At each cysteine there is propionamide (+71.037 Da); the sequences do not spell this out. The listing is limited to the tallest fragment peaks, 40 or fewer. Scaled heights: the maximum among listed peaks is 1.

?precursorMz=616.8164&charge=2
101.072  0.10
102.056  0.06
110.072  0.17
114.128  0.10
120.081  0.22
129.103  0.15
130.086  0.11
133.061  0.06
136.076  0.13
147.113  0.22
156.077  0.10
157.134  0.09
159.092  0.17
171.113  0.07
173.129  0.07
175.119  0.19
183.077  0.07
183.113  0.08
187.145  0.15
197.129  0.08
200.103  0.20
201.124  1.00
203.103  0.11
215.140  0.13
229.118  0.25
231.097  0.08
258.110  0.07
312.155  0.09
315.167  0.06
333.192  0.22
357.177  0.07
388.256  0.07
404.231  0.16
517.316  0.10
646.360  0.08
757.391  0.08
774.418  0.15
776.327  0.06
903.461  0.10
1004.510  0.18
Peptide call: DLTEQELAWK 0.90
Formula: C55H85N13O19
Theoretical neutral mass: 1231.6085 Da
Matched intensity: 69%
Bond coverage: 8 of 9
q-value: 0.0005
Measured neutral mass: 1231.618 Da
Stretches of unproven order: D1-L2
Fragment matches:
147.113,y1
333.192,y2
404.231,y3
517.316,y4
646.360,y5
774.418,y6
903.461,y7
1004.510,y8
229.118,b2
129.103,y1-H2O
130.086,y1-NH3
315.167,y5-NH3^2+
757.391,y6-NH3
312.155,b3-H2O
201.124,a2
187.145,internal LT-CO
197.129,internal LT-H2O
203.103,internal TE-CO
215.140,internal LT
231.097,internal TE
258.110,internal EQ
101.072,Q immonium
102.056,E immonium
159.092,W immonium

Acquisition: Enzyme: trypsin. The instrument was Q Exactive.